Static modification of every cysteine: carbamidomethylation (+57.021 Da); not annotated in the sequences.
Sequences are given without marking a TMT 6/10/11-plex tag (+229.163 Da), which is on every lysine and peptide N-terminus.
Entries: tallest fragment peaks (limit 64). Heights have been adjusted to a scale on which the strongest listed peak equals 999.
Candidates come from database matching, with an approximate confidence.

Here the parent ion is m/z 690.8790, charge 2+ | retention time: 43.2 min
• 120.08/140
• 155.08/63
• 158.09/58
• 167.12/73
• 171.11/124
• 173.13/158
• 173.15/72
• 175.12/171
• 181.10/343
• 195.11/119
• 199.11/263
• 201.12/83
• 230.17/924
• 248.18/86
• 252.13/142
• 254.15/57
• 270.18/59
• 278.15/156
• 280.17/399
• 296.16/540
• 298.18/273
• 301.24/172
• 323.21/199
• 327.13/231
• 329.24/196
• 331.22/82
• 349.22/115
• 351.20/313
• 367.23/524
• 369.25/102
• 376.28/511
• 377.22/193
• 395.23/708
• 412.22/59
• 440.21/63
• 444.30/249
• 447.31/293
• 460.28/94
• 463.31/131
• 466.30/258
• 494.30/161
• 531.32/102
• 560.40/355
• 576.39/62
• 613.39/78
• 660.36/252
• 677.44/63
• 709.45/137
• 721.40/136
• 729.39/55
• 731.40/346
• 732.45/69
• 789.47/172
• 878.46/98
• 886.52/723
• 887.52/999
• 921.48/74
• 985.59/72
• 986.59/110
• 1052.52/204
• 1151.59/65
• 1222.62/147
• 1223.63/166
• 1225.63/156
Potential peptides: {"VMAEAFQSLR": "99%"}
Monoisotopic mass: 1379.7434 Da | Protein match: Glutamate receptor 1 (Gria1, P19490) | Location: 299-308 | Protein's organism: Rattus norvegicus
Assignments:
| m/z | ion |
|---|---|
| 175.12 | y1 +R |
| 721.40 | y6 |
| 921.48 | y8 +AE |
| 1052.52 | y9 +M |
| 329.24 | b1 +V |
| 460.28 | b2 +M |
| 531.32 | b3 +A |
| 660.36 | b4 +E |
| 731.40 | b5 +A |
| 878.46 | b6 +F |
| 158.09 | y1-17 |
| 301.24 | a1 |
| 120.08 | Imm-F |
| 230.17 | intact tag |

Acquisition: Species sampled: Rattus norvegicus. Recorded for this sample: material: whole brain. The protease used was trypsin. Instrument used: Orbitrap Fusion. Fragmentation used: HCD.